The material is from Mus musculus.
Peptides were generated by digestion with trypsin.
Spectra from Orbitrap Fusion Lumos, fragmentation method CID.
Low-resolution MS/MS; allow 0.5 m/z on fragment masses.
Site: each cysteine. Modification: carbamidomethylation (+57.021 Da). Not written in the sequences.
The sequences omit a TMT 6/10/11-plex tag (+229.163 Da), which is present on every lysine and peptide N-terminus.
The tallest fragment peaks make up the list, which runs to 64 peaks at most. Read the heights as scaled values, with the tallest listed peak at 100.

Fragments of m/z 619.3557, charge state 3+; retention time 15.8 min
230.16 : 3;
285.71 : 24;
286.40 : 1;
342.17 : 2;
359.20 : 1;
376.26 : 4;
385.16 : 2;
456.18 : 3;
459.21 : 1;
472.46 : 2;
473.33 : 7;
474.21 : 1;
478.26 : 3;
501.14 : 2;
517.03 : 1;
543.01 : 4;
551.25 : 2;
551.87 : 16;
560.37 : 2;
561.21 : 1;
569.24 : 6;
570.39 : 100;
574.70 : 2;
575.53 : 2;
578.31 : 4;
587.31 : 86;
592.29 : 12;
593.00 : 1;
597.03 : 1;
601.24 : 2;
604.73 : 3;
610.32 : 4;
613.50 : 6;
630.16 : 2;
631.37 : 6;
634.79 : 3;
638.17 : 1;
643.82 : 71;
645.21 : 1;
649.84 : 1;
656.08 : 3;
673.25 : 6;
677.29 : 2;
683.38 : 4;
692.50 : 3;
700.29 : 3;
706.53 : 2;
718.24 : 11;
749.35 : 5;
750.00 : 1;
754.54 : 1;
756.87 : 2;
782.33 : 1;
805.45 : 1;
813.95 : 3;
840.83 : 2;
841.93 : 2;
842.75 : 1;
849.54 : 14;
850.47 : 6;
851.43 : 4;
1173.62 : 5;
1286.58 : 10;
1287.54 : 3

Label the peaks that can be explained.
y1 +K (376.26) | y2 +P (473.33) | y3 +P (570.39) | y3++ (285.71) | b5 (631.37) | b6 +S (718.24) | b10++ (551.87) | b11 +A (1173.62) | b11++ (587.31) | b12 +L (1286.58) | b12++ (643.82) | b13++ +P (692.50) | b6-H2O (700.29) | b10-H2O++ (543.01) | b11-H2O++ (578.31) | b12-H2O++ (634.79) | y2 M+1 (474.21) | b12 M+1 (1287.54)

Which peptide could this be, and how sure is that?
TGATASPSAEALPPK
Certainty: 0.99

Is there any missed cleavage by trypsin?
None present.